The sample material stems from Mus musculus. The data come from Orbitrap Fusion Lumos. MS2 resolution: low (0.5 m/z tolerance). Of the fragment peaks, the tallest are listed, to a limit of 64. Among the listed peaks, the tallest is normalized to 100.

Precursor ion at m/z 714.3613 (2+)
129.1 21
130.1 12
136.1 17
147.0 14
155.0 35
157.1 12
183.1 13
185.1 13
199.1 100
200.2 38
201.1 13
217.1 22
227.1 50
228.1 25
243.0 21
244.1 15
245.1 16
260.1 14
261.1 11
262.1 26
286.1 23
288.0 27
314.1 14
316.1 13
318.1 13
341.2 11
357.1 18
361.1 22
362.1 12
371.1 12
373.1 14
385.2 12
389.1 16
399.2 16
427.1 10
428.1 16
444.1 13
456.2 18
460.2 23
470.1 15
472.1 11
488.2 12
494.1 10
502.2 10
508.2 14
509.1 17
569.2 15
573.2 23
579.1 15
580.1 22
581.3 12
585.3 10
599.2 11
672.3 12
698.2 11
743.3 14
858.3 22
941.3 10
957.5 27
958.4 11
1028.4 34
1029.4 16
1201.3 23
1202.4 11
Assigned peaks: 147.0 y1 | 260.1 y2 | 389.1 y3 | 460.2 y4 | 573.2 y5 | 743.3 y6 | 858.3 y7 | 957.5 y8 | 129.1 y1-H2O | 243.0 y2-NH3 | 371.1 y3-H2O | 958.4 y8 isotope
Ranked matches: {"QVY(ph)VDK(ac)LAELK": "99%"}
PTMs: phosphorylation on Y3 and acetylation on K6
Elemental formula: C62H103N14O22P
Calculated monoisotopic mass: 1426.7109 Da
Precursor mass error: -2.0 ppm
Intensity explained: 19%
Order taken from the database: Q1-Y3